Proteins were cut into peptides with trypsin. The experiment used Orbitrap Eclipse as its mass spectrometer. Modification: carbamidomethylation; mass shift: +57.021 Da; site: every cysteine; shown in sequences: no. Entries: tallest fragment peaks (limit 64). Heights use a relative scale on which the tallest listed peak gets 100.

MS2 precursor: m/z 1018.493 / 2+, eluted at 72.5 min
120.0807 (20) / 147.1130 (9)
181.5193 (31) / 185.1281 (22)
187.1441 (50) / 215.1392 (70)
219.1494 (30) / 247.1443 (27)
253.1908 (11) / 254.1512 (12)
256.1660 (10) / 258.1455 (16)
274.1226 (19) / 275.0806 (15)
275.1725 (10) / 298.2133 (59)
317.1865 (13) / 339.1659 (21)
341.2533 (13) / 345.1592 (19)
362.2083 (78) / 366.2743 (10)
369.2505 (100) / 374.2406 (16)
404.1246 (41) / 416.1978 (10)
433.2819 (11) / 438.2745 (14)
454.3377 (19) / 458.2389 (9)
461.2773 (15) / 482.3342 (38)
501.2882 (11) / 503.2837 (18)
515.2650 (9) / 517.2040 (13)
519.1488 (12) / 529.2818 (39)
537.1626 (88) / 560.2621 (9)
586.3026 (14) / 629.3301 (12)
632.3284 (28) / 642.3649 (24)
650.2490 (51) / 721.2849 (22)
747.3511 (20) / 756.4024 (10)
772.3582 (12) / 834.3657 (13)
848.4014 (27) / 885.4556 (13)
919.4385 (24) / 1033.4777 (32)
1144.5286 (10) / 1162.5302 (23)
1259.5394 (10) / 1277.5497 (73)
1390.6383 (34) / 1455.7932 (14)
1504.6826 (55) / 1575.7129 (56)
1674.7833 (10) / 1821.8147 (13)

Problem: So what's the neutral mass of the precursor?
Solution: First m/z − 1.00728, then × 2: 2034.971 Da.

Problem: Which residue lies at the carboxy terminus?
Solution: Residue: lysine (K).

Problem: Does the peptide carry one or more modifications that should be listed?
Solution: No, none to report.

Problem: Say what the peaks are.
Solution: y1 at 147.1130, y2 at 275.1725, y3 at 374.2406, y4 at 503.2837, y5 at 632.3284, y6 at 747.3511, y7 at 848.4014, y8 at 919.4385, y9 at 1033.4777, y10 at 1162.5302, y11 at 1277.5497, y12 at 1390.6383, y13 at 1504.6826, y14 at 1575.7129, y15 at 1674.7833, b2 at 215.1392, b3 at 362.2083, b4 at 461.2773, y2-17 at 258.1455, y11-18 at 1259.5394, b6-17 at 629.3301, a2 at 187.1441, a4 at 433.2819, int FV-28 at 219.1494, int FV at 247.1443, Imm-F at 120.0807

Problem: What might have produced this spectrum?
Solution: TIFVANLDENATDEEVQK
Assignment confidence: 0.99

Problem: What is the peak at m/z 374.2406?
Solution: The peak at m/z 374.2406 is assigned to y3, which represents the last 3 residues (VQK), charge 1+.

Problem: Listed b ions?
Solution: b2, b3 and b4.

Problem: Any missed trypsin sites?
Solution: Missed cleavages: none.